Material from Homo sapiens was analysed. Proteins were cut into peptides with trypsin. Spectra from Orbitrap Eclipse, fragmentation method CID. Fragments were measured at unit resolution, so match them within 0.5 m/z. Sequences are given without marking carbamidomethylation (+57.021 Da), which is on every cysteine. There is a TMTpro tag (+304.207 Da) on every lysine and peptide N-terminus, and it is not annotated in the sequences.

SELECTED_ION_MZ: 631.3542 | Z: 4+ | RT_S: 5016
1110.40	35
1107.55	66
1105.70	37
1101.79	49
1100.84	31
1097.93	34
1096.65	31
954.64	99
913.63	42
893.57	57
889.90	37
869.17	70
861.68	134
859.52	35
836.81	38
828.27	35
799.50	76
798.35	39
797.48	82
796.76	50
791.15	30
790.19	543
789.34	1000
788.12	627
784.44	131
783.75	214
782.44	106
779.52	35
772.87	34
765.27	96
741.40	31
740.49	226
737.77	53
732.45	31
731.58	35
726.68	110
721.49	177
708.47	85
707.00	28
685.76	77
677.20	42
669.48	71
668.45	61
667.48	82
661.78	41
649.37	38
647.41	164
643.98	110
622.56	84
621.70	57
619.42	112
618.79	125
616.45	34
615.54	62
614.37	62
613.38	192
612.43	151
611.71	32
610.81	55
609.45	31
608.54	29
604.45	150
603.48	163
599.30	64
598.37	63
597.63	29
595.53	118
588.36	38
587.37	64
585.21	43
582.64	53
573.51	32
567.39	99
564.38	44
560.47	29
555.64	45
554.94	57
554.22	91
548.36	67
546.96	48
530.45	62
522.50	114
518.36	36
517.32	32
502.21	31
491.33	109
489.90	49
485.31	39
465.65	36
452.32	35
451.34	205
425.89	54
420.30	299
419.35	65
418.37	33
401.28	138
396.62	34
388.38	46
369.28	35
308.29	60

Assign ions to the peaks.
788.12 is b8-H2O(2+); 740.49 is b7(2+); 783.75 is b15(3+); 647.41 is b6(2+); 401.28 is y7(2+); 861.68 is b9(2+); 784.44 is y7-NH3; 618.79 is b5(2+); 522.50 is y9(2+); 643.98 is y11(2+); 954.64 is b11(2+); 708.47 is y12(2+); 388.38 is y3; 502.21 is y4

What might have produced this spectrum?
KLQEEGWLEGELNGRR
Probability: 0.99